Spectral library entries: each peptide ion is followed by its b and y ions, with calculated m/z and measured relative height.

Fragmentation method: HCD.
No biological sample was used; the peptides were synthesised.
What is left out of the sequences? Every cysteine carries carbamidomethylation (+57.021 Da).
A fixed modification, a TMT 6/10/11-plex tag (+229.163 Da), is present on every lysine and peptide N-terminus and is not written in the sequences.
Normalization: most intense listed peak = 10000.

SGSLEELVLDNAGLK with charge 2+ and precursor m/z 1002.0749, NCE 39
317.202[2413] = b1
374.224[1494] = b2
376.276[9653] = y1
461.256[4712] = b3
489.360[2529] = y2
546.381[5518] = y3
574.340[3218] = b4
617.418[3103] = y4
703.382[5630] = b5
731.461[7817] = y5
832.425[10000] = b6
846.488[3103] = y6
945.509[8159] = b7
959.572[3794] = y7
1044.578[5747] = b8
1058.641[1954] = y8
1157.661[1609] = b9
1171.725[1149] = y9
1272.688[3218] = b10
1300.767[920] = y10
1386.731[920] = b11
1429.810[460] = y11
1457.769[575] = b12
1514.790[345] = b13
1627.874[115] = b14

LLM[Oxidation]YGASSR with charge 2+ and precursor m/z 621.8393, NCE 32
175.119[6499] = y1
262.151[1000] = y2
343.254[10000] = b1
349.183[500] = y3
420.220[400] = y4
456.338[6099] = b2
477.242[1899] = y5
603.374[2900] = b3
640.305[3401] = y6
766.437[900] = b4
787.340[1200] = y7
823.459[1801] = b5
894.496[2100] = b6
900.424[2500] = y8
981.528[1200] = b7
1068.560[900] = b8

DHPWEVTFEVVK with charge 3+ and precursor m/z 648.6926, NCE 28
238.176[215] = y2^2
287.710[107] = y3^2
290.158[107] = b3^2
345.197[430] = b1
376.276[5913] = y1
383.198[1827] = b4^2
425.765[323] = y5^2
447.719[9570] = b5^2
475.344[10000] = y2
476.289[107] = y6^2
482.256[4194] = b2
497.253[6987] = b6^2
547.777[3872] = b7^2
574.413[5806] = y3
579.309[107] = b3
621.311[968] = b8^2
685.833[6235] = b9^2
703.455[4194] = y4
731.911[215] = y10^2
735.367[1398] = b10^2
765.388[430] = b4
784.901[107] = b11^2
850.524[2366] = y5
894.431[753] = b5
951.571[1720] = y6
993.499[753] = b6
1050.640[430] = y7
1094.547[323] = b7
1179.682[323] = y8
1370.658[107] = b9

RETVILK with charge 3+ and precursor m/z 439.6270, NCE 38
193.639[700] = b1^2
245.184[400] = y2^2
258.161[1100] = b2^2
308.684[2100] = b3^2
358.219[2000] = b4^2
376.276[10000] = y1
386.271[600] = b1
414.761[2400] = b5^2
471.303[700] = b6^2
489.360[8999] = y2
515.314[600] = b2
602.444[2600] = y3
616.362[400] = b3
701.512[500] = y4
715.430[1300] = b4
802.560[400] = y5
828.514[1100] = b5
941.598[500] = b6

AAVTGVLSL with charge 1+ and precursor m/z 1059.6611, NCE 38
219.134[200] = y2
301.207[4500] = b1
372.244[10000] = b2
471.313[5898] = b3
572.361[3000] = b4
629.382[7202] = b5
728.450[3301] = b6
841.534[900] = b7
928.567[200] = b8